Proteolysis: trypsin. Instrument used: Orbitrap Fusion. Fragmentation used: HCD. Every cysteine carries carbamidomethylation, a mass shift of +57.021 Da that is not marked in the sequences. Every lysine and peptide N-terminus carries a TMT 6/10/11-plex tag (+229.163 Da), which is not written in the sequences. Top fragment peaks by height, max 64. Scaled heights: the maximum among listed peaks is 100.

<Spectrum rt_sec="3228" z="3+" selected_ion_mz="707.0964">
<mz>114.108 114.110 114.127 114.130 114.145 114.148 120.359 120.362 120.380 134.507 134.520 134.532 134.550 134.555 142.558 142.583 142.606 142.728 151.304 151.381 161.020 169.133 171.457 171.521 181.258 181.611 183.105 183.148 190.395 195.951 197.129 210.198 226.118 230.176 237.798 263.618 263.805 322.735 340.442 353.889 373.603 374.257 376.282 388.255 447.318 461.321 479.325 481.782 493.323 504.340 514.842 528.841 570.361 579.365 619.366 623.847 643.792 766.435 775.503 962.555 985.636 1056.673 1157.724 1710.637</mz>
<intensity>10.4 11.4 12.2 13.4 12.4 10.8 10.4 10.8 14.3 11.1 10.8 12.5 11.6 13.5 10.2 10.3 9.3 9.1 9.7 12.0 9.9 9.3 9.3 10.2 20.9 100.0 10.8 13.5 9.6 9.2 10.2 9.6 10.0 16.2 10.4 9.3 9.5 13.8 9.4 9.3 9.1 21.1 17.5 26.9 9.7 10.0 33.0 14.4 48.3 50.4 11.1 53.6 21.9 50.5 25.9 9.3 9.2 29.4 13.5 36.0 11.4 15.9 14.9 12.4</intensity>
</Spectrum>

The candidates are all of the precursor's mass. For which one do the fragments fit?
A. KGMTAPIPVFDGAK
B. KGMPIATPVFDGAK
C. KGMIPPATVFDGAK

Answer: B, KGMPIATPVFDGAK.

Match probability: 99%
Marked peaks:
b(6)(2+)	528.841
b(7)(2+)	579.365
y(3)	504.340
b(5)(2+)	493.323
y(7)	962.555
y(5)	766.435
b(3)(2+)	388.255
y(4)	619.366
b(7)-H2O(2+)	570.361
y(1)	376.282
b(6)	1056.673
b(7)	1157.724
y(7)(2+)	481.782
b(2)(2+)	322.735
b(3)	775.503
b(5)	985.636
int PV	197.129
y(2)	447.318
int PV-CO	169.133